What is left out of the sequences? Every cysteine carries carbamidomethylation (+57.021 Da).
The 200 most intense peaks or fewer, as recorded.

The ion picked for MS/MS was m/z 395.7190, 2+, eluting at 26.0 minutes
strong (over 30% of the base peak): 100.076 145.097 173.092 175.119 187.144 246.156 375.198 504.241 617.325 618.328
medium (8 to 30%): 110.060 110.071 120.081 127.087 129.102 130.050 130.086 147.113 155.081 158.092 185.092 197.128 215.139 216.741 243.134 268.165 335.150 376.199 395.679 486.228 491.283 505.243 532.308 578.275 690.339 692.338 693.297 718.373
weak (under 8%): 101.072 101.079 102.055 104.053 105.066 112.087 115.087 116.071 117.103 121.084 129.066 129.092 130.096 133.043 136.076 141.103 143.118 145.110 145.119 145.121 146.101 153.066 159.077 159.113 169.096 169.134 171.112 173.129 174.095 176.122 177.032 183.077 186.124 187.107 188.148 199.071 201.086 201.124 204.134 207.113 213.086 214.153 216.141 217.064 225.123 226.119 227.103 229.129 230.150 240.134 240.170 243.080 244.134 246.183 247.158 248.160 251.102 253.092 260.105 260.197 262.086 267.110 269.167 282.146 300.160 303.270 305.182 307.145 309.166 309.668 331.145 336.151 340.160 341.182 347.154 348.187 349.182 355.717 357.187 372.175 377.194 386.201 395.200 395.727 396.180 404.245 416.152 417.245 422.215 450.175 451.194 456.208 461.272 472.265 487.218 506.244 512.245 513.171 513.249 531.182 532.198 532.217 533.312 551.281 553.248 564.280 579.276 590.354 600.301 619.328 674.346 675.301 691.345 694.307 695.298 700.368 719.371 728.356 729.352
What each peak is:
173.092  a2
129.102  y1-H2O
147.113  y1
491.283  y5
130.086  y1-NH3
305.182  y3
102.055  a1
404.245  y4
183.077  b2-H2O
201.086  b2
174.095  a2 isotope
282.146  b3-H2O
590.354  y6
300.160  b3
230.150  y2-H2O
Suggested sequence: EAVSVGTK - 0.90
PTMs: none; Chemical formula: C33H59N9O13; Calculated mass: 789.4232 Da; Bonds covered: 5 of 7; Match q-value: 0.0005; Source protein: Ankyrin-2 (ANK2, Q01484); Residues: 3216-3223; Protein's organism: Homo sapiens; Observed mass: 789.423 Da; Order not shown by the fragments: E1-A2, G6-T7
Further peaks fit a co-eluting peptide: VCALGGSK, 2+, precursor 396.21. Ions: b2 260.105, b3 331.145, y4 348.187, y5 461.272, y6 532.308, y7 692.338

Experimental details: The biological source of the sample is Homo sapiens. Sample conditions: material: brain tissue; clinical group: control. For digestion, trypsin was used. Spectra were acquired by HCD fragmentation; the instrument was Q Exactive HF.